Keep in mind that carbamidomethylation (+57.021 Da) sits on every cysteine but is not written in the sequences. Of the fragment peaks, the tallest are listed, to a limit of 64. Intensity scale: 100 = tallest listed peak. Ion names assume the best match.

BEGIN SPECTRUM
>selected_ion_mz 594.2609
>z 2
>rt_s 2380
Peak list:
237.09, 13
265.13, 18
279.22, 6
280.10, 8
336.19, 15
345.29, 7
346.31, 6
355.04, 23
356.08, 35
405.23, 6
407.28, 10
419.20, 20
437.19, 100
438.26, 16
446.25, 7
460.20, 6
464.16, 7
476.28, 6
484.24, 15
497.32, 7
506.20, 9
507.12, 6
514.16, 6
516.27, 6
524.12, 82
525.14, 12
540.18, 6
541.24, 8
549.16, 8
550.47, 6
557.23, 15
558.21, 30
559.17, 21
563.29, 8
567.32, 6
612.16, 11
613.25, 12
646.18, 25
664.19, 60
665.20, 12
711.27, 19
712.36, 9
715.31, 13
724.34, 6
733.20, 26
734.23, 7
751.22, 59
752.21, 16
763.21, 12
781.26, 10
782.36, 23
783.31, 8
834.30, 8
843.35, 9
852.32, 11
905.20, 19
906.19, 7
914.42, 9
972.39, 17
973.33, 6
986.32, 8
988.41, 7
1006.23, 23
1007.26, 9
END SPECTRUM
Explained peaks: 437.19 is y4, 524.12 is y5 +S, 724.34 is y7 +EA, 781.26 is y8 +G, 852.32 is y9 +A, 265.13 is b2 +TY, 336.19 is b3 +A, 407.28 is b4 +A, 464.16 is b5 +G, 664.19 is b7 +EA, 751.22 is b8 +S, 905.20 is b10 +PG, 1006.23 is b11 +T, 506.20 is y5-H2O, 763.21 is y8-H2O, 834.30 is y9-H2O, 446.25 is b5-H2O, 646.18 is b7-H2O, 733.20 is b8-H2O, 988.41 is b11-H2O, 237.09 is a2, 438.26 is y4 13C, 525.14 is y5 13C, 665.20 is b7 13C, 734.23 is b8-H2O 13C, 752.21 is b8 13C, 906.19 is b10 13C, 1007.26 is b11 13C
Possible peptides:
1) TYAAGEASPGTY | 99%
Elemental formula: C52H74N12O20 | Calculated monoisotopic mass: 1186.5142 Da | Precursor error: -5.9 ppm | Share of listed intensity explained: 59% | Measured neutral mass: 1186.507 Da | Order not fixed by the main ion series: T1-Y2, E6-A7, P9-G10

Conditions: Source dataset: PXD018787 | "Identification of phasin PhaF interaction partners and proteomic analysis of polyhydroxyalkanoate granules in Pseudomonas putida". Sample organism: Pseudomonas putida KT2440. Sample conditions: strain: KT2440; material: PHA granules; medium: M63 nitrogen-limited minimal medium with 15 mM sodium octanoate; time: 24 hours; extract: glycerol gradient granule isolation. Enzyme used for proteolysis: trypsin. The mass spectrometer used was LTQ Orbitrap Velos, with CID as the fragmentation method. The fragment scans are low resolution (about ±0.5 m/z).